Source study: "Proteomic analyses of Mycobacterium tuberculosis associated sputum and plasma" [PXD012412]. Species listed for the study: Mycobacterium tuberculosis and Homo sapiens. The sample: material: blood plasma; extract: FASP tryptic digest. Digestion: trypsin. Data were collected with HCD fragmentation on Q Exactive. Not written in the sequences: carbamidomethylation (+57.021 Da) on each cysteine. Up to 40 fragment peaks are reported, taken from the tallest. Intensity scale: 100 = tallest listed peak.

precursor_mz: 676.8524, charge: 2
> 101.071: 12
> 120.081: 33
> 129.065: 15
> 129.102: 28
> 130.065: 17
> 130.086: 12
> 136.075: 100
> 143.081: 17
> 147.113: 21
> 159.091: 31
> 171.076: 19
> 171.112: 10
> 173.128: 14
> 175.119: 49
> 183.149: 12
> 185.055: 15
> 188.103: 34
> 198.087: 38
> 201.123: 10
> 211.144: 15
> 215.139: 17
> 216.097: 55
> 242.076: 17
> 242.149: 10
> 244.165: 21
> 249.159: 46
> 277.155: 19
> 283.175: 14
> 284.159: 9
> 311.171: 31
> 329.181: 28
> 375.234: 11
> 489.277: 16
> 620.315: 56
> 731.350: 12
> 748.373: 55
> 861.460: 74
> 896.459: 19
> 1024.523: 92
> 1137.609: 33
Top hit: NTLYLQMNSLR
Conf.: 99%
Close rivals: n/a
Molecular formula: C58H97N17O18S; Cleavages seen: 8 of 10; Measured neutral mass: 1351.690 Da; Stretches of unproven order: N1-T2, S9-L10
Fragment annotation:
y1	175.12
y3	375.23
y4	489.28
y5	620.32
y6	748.37
y7	861.46
y8	1024.52
y9	1137.61
b2	216.10
b3	329.18
y6-NH3	731.35
b2-H2O	198.09
b3-H2O	311.17
a2	188.10
internal SL-CO	173.13
internal SL	201.12
internal TL	215.14
internal LQ	242.15
internal LY-CO	249.16
internal LY	277.16
immonium Q	101.07
immonium Y	136.08